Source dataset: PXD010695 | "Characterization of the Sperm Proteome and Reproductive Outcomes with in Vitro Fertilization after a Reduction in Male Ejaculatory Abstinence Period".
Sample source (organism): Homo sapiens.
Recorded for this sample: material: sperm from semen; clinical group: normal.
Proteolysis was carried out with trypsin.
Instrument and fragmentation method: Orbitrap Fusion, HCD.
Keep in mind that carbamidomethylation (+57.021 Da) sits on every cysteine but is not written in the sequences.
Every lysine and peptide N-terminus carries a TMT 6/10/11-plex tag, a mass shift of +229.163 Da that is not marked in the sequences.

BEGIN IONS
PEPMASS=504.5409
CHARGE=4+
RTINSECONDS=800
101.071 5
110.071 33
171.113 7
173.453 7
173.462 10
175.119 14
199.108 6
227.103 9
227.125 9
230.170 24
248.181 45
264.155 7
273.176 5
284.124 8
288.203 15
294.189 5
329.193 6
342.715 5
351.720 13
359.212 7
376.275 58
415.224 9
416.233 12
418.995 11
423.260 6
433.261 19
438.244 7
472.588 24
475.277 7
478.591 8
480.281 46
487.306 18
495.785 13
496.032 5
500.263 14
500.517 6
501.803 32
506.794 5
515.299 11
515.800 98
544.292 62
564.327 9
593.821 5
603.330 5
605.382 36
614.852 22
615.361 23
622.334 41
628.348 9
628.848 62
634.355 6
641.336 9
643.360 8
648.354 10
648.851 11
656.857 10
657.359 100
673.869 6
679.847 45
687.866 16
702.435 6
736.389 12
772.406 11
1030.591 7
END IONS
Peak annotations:
376.28 → y(1) +K
605.38 → y(3) +TQ
702.44 → y(4) +P
351.72 → y(4)(2+)
359.21 → b(1) +E
423.26 → b(3)(2+) +KE
480.28 → b(4)(2+) +N
1030.59 → b(5) +A
515.80 → b(5)(2+)
564.33 → b(6)(2+) +P
628.85 → b(7)(2+) +E
657.36 → b(8)(2+) +G
487.31 → y(2)-NH3
294.19 → y(3)-H2O(2+)
342.72 → y(4)-H2O(2+)
641.34 → y(10)-H2O(2+)
506.79 → b(5)-H2O(2+)
648.35 → b(8)-H2O(2+)
648.85 → b(8)-NH3(2+)
171.11 → internal PT-CO
199.11 → internal PT
227.10 → internal PE
284.12 → internal PEG
101.07 → imm Q
230.17 → cleaved tag
Top hit: EKENAPEGPTQK (confident, 99%)
Chemical formula: C79[13C]12H150N19[15N]3O28
Monoisotopic mass: 2014.1304 Da
Precursor error: +2.1 ppm
Share of listed intensity explained: 48%
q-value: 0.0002
Source protein: Sperm-associated antigen 16 protein (SPAG16, Q8N0X2)
Residues: 283-294
Measured neutral mass: 2014.134 Da